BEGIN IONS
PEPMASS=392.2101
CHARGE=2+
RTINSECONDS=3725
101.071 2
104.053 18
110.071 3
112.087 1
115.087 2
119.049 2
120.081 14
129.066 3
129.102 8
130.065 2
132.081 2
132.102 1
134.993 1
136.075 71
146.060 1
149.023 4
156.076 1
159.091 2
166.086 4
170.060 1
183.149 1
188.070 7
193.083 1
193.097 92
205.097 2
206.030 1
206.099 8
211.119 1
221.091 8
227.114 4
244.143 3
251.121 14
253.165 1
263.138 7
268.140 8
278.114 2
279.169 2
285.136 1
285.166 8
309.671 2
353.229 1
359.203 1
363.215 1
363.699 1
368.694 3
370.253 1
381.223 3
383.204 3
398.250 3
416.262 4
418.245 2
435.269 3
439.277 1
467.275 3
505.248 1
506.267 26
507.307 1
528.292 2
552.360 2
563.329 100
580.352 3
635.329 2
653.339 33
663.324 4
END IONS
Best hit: GYGARLF
Confidence: 99%
Modifications: none
Precursor mass error: -2.4 ppm
Explained intensity: 62%
Protein's organism: Homo sapiens
Neutral mass: 782.406 Da
Order not fixed by the main ion series: none
Labelled peaks: 101.071 [int. GA-CO], 112.087 [Imm-R-NH3], 120.081 [Imm-F], 129.066 [int. GA], 136.075 [Imm-Y], 166.086 [y1], 193.097 [a2], 221.091 [b2], 278.114 [b3], 279.169 [y2], 285.166 [int. GAR], 309.671 [b6++], 363.699 [y6++], 383.204 [parent-H2O++], 398.250 [int. GARL], 418.245 [y3-NH3], 435.269 [y3], 505.248 [b5], 563.329 [y5]

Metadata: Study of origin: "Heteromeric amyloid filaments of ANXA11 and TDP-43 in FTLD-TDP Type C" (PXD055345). The origin of the sample is Homo sapiens. Recorded for this sample: material: prefrontal cortex, sarkosyl-insoluble filament extract; clinical group: FTLD-TDP type C; extract: sarkosyl-insoluble, chymotrypsin digest; fraction: 4. Digestion protease: chymotrypsin. Mass spectrometer Q Exactive Plus, fragmentation HCD.